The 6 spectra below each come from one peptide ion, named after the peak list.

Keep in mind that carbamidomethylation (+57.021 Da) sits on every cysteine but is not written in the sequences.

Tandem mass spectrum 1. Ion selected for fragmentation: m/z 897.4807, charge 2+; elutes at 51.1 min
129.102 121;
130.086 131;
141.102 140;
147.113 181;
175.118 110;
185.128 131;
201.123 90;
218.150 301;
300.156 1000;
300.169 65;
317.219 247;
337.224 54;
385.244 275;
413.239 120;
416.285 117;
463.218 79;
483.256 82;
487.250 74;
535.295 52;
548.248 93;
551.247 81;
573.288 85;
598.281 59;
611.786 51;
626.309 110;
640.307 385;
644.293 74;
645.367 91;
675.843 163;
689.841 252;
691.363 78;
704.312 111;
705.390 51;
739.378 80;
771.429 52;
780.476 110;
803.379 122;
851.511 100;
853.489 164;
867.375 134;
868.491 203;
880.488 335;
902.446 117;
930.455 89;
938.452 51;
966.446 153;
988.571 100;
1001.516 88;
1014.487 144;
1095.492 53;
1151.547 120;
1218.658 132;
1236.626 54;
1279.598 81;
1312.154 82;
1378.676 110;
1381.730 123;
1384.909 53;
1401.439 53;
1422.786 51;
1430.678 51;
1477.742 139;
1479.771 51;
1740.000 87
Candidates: {"LADIYTEHAHQVVVAK": "high"}
Chemical formula: C81H128N22O24
Monoisotopic mass: 1792.9472 Da
Cleavages seen: 13 of 15
Taxon: Homo sapiens
Precursor neutral mass: 1792.947 Da
What each peak is: 300.16 (b(3)+) | 640.31 (b(11)++) | 218.15 (y(2)+) | 385.24 (a(4)+) | 689.84 (b(12)++) | 317.22 (y(3)+) | 147.11 (y(1)+) | 1014.49 (b(9)+) | 1477.74 (b(13)+) | 1218.66 (y(11)+) | 185.13 (b(2)+) | 130.09 (y(1)-NH3+) | 1381.73 (y(12)+) | 129.10 (y(1)-H2O+) | 1151.55 (b(10)+) | 413.24 (b(4)+) | 416.29 (y(4)+) | 780.48 (y(7)+) | 1378.68 (b(12)+) | 988.57 (y(9)+) | 851.51 (y(8)+) | 201.12 (y(2)-NH3+) | 1279.60 (b(11)+) | 739.38 (b(13)++) | 463.22 (int ADIY) | 691.36 (y(12)++)

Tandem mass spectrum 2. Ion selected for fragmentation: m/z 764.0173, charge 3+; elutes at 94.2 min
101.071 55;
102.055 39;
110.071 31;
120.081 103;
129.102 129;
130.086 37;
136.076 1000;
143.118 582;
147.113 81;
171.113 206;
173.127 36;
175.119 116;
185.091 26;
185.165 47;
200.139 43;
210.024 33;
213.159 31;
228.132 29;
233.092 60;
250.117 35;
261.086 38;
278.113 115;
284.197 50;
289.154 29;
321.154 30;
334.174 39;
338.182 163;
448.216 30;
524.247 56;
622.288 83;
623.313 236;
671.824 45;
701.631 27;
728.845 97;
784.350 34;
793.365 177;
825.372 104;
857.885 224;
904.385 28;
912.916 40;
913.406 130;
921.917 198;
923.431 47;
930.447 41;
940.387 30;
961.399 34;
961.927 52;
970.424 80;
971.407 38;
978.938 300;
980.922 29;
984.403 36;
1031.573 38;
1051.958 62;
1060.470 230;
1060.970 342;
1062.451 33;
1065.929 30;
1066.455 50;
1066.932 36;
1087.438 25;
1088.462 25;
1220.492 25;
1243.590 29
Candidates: {"GIYNQEENVRFDSDVGEYR": "high"}
Chemical formula: C98H144N28O36
Monoisotopic mass: 2289.0298 Da
Cleavages seen: 13 of 18
Precursor neutral mass: 2289.030 Da
What each peak is: 136.08 (immonium Y) | 143.12 (a(2)+) | 1060.97 (y(17)++ iso1) | 978.94 (y(16)++) | 623.31 (y(5)+) | 1060.47 (y(17)++) | 857.89 (y(14)++) | 171.11 (b(2)+) | 921.92 (y(15)++) | 793.37 (y(13)++) | 338.18 (y(2)+) | 913.41 (y(15)-NH3++) | 175.12 (y(1)+) | 278.11 (int YN) | 825.37 (y(7)+) | 120.08 (immonium F) | 728.85 (y(12)++) | 622.29 (y(10)++) | 970.42 (y(16)-NH3++) | 1051.96 (y(17)-NH3++) | 524.25 (y(4)+) | 101.07 (immonium Q) | 671.82 (y(11)++) | 912.92 (y(15)-H2O++) | 334.17 (b(3)+) | 102.06 (immonium E) | 250.12 (int YN-CO) | 448.22 (b(4)+) | 321.15 (y(2)-NH3+)

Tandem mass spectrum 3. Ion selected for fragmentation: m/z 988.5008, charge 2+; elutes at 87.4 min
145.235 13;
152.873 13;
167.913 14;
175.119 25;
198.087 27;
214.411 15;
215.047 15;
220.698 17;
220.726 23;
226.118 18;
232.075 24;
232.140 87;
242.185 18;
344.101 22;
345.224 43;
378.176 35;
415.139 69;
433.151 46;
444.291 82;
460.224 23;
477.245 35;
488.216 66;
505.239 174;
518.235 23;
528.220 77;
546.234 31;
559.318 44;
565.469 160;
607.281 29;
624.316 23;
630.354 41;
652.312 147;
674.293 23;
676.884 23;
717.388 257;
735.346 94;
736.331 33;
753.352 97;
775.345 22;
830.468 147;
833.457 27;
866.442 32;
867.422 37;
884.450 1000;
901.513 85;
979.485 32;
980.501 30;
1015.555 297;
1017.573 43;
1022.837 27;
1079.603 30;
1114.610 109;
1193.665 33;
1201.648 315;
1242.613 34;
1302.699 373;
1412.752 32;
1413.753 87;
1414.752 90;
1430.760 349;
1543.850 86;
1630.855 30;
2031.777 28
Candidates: {"ACGGSIQTSVNALSADVLGR": "high"}
Chemical formula: C80H138N26O30S
Monoisotopic mass: 1974.9793 Da
Cleavages seen: 17 of 19
Taxon: Homo sapiens
Precursor neutral mass: 1974.987 Da
What each peak is: 1302.70 (y(13)+) | 1430.76 (y(14)+) | 1201.65 (y(12)+) | 1015.56 (y(10)+) | 717.39 (y(7)+) | 830.47 (y(8)+) | 1114.61 (y(11)+) | 1414.75 (y(14)-NH3+ iso1) | 1413.75 (y(14)-NH3+) | 232.14 (y(2)+) | 1543.85 (y(15)+) | 901.51 (y(9)+) | 444.29 (y(4)+) | 528.22 (b(6)-H2O+) | 415.14 (b(5)-H2O+) | 433.15 (b(5)+) | 559.32 (y(5)+) | 345.22 (y(3)+) | 630.35 (y(6)+) | 979.49 (precursor-H2O++) | 1412.75 (y(14)-H2O+) | 546.23 (b(6)+) | 1630.86 (y(16)+) | 175.12 (y(1)+) | 232.08 (b(2)+) | 518.24 (a(6)+) | 674.29 (b(7)+) | 775.35 (b(8)+)

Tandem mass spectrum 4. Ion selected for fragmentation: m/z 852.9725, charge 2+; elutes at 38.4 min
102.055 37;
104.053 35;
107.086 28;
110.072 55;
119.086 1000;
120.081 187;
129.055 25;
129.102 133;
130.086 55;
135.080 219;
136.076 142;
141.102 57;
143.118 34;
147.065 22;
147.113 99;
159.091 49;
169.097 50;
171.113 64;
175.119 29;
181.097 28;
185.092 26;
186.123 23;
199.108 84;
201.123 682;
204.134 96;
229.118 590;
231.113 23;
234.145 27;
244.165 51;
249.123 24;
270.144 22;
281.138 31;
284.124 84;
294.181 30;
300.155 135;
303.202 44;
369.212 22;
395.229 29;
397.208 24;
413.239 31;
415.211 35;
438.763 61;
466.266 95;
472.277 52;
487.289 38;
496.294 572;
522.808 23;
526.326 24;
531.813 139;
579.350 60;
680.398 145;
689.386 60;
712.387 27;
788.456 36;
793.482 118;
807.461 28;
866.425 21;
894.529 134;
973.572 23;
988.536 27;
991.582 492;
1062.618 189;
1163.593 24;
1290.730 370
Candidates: {"(carb)-ATAKDIAPTLTLYVGK": "fairly high"}
Chemical formula: C77H129N19O24
Monoisotopic mass: 1703.9458 Da
Cleavages seen: 11 of 15
Precursor neutral mass: 1703.930 Da
What each peak is: 201.12 (int DI-CO) | 229.12 (int DI) | 496.29 (y(9)++) | 991.58 (y(9)+) | 1290.73 (y(12)+) | 1062.62 (y(10)+) | 680.40 (y(6)+) | 136.08 (immonium Y) | 531.81 (y(10)++) | 300.16 (int DIA) | 894.53 (y(8)+) | 129.10 (y(1)-H2O+) | 793.48 (y(7)+) | 147.11 (y(1)+) | 204.13 (y(2)+) | 466.27 (y(4)+) | 199.11 (int PT) | 171.11 (int PT-CO) | 438.76 (y(8)-H2O++) | 579.35 (y(5)+) | 689.39 (int PTLTLY) | 141.10 (int AP-CO) | 130.09 (y(1)-NH3+) | 169.10 (int AP) | 303.20 (y(3)+) | 487.29 (y(9)-H2O++) | 413.24 (int PTLT) | 181.10 (int PT-H2O) | 397.21 (int DIAP) | 526.33 (int PTLTL) | 522.81 (y(10)-H2O++) | 186.12 (y(2)-H2O+) | 973.57 (y(9)-H2O+) | 270.14 (int APT)

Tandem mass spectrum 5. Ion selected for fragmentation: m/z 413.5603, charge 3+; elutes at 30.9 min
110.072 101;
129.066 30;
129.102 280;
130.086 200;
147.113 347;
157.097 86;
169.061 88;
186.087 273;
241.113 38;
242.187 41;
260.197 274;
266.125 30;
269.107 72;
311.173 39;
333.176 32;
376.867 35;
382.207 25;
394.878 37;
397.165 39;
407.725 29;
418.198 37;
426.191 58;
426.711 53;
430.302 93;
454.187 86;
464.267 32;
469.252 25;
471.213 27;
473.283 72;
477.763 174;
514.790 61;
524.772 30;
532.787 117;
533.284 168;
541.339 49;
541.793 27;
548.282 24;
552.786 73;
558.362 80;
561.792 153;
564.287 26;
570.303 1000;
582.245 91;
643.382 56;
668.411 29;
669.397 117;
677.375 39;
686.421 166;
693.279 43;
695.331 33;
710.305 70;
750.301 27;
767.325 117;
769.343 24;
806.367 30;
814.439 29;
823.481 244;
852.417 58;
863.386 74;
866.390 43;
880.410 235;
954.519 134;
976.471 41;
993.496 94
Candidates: {"VGQMHQQGILK": "high"}
Chemical formula: C53H91N17O15S
Monoisotopic mass: 1237.6601 Da
Cleavages seen: 10 of 10
Taxon: Homo sapiens
Precursor neutral mass: 1237.659 Da
What each peak is: 570.30 (y(10)++) | 147.11 (y(1)+) | 129.10 (a(2)+) | 260.20 (y(2)+) | 186.09 (int GQ) | 823.48 (y(7)+) | 130.09 (y(1)-NH3+) | 477.76 (y(8)++) | 533.28 (y(9)-NH3++) | 686.42 (y(6)+) | 561.79 (y(10)-NH3++) | 954.52 (y(8)+) | 669.40 (y(6)-NH3+) | 110.07 (immonium H) | 430.30 (y(4)+) | 454.19 (int GQMH) | 157.10 (b(2)+) | 558.36 (y(5)+) | 269.11 (int MH) | 541.34 (y(5)-NH3+) | 866.39 (b(8)+) | 242.19 (y(2)-H2O+) | 397.17 (int QMH) | 241.11 (int MH-CO) | 266.13 (int HQ) | 541.79 (y(9)++) | 469.25 (y(8)-NH3++)

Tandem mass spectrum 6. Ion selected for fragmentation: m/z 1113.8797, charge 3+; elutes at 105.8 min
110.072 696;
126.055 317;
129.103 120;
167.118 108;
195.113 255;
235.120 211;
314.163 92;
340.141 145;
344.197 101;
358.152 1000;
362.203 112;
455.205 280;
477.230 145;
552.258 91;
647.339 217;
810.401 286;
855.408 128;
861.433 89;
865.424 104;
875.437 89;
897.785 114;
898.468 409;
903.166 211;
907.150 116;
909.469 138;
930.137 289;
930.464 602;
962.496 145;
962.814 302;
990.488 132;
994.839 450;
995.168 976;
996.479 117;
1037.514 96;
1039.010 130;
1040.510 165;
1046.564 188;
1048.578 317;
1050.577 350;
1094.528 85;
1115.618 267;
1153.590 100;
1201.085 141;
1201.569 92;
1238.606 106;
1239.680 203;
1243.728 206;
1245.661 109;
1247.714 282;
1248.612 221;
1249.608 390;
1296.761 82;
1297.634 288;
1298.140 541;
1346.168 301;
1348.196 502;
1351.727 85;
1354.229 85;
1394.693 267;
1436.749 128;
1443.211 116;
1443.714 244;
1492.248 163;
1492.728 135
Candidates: {"YGHPPPPPPPPEYGPHADSPVLMVYGLDQSK": "high"}
Chemical formula: C155H223N37O44S
Monoisotopic mass: 3338.6070 Da
Cleavages seen: 15 of 30
Taxon: Homo sapiens
Precursor neutral mass: 3338.617 Da
What each peak is: 358.15 (b(3)+) | 110.07 (immonium H) | 1298.14 (y(24)++ iso1) | 1346.17 (y(25)++) | 1297.63 (y(24)++) | 810.40 (y(7)+) | 455.21 (b(4)+) | 1394.69 (y(26)++) | 1443.71 (y(27)++ iso1) | 647.34 (y(6)+) | 1040.51 (y(9)+) | 340.14 (b(3)-H2O+) | 477.23 (y(4)+) | 909.47 (y(8)+) | 1039.01 (y(19)++) | 1436.75 (y(13)+) | 129.10 (y(1)-H2O+) | 1443.21 (y(27)++) | 362.20 (y(3)+) | 344.20 (y(3)-H2O+) | 1153.59 (y(10)+) | 1037.51 (b(10)+) | 552.26 (b(5)+) | 1094.53 (y(20)-H2O++)

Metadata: The sample was sourced from Homo sapiens. Ion dissociation was performed by HCD.